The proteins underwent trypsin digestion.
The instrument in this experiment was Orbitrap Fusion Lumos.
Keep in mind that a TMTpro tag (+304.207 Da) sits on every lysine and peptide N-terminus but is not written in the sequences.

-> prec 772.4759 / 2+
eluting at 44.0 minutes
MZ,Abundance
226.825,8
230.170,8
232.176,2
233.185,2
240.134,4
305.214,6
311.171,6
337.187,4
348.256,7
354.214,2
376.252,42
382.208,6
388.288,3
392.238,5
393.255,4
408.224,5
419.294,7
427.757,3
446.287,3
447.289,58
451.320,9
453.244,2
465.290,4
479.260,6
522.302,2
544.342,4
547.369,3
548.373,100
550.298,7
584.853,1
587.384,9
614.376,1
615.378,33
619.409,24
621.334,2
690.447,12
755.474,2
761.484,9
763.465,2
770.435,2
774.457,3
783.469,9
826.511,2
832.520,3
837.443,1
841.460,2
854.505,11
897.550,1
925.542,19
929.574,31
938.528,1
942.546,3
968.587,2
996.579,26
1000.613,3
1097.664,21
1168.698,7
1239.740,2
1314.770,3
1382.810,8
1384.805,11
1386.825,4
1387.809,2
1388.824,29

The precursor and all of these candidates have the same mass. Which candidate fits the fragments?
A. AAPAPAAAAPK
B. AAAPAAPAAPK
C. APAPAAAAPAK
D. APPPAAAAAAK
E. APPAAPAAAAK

Answer A: AAPAPAAAAPK.

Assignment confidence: firm, 99%
Peak labels: y2+ 548.37 | b2+ 447.29 | b1+ 376.25 | b4+ 615.38 | y7+ 929.57 | b9+ 996.58 | y3+ 619.41 | y9+ 1097.66 | b8+ 925.54 | y4+ 690.45 | b7+ 854.51 | a4+ 587.38 | b6+ 783.47 | y5+ 761.48 | y1+ 451.32 | a2+ 419.29 | a1+ 348.26 | y10+ 1168.70 | cleaved tag 305.21 | PAAAA internal 382.21 | APAA internal 311.17 | PAPAAA internal 479.26 | PAPAA internal 408.22 | APA internal 240.13 | APAP internal 337.19 | y7++ 465.29 | b3+ 544.34 | y8+ 1000.61 | y6+ 832.52 | a6+ 755.47 | a7+ 826.51 | precursor-H2O++ 763.47 | a9+ 968.59 | y10++ 584.85 | a8+ 897.55